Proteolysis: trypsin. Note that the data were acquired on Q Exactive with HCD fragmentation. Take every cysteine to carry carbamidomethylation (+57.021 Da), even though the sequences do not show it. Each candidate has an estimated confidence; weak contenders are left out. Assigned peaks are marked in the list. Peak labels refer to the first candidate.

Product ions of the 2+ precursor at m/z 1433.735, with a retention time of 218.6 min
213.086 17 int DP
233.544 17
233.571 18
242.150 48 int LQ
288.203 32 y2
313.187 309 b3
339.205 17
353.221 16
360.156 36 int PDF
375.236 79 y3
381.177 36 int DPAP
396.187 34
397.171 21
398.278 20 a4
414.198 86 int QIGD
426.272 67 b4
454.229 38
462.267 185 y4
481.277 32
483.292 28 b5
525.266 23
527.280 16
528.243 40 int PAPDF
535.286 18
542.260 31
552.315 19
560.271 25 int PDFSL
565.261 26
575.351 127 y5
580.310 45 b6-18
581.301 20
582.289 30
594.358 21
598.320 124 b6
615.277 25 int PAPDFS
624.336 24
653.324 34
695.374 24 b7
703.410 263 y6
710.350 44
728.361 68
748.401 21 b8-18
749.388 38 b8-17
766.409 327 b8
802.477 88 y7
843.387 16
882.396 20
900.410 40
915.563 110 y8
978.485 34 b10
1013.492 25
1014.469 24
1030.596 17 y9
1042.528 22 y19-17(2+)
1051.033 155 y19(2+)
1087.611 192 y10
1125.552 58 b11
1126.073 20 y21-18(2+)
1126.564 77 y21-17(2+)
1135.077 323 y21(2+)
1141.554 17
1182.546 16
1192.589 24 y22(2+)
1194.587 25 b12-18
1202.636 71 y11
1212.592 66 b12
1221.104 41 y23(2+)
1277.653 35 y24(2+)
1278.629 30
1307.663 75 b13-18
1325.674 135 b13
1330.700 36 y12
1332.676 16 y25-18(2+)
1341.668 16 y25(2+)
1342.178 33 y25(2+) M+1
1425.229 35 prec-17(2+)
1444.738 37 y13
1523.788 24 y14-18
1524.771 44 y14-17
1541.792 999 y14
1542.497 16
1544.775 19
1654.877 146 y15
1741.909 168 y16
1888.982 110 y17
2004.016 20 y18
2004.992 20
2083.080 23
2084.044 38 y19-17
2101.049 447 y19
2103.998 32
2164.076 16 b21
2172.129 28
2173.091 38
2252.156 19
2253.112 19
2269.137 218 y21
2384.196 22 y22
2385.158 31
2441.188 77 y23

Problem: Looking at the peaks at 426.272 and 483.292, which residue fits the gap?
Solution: The residue matching the gap of 57.020 is glycine (G), residue mass 57.021.

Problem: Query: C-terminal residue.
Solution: Arginine, i.e. R.

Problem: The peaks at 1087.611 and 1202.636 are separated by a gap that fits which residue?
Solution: The step is 115.025; aspartate (D) has residue mass 115.027 and matches it.

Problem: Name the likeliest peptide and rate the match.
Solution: ALQIGDPAPDFSLPNQDGDLVQLSSLR (99%)

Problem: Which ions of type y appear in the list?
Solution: y2, y3, y4, y5, y6, y7, y8, y9, y10, y11, y12, y13, y14, y15, y16, y17, y18, y19, y21, y22, y23, y24 and y25.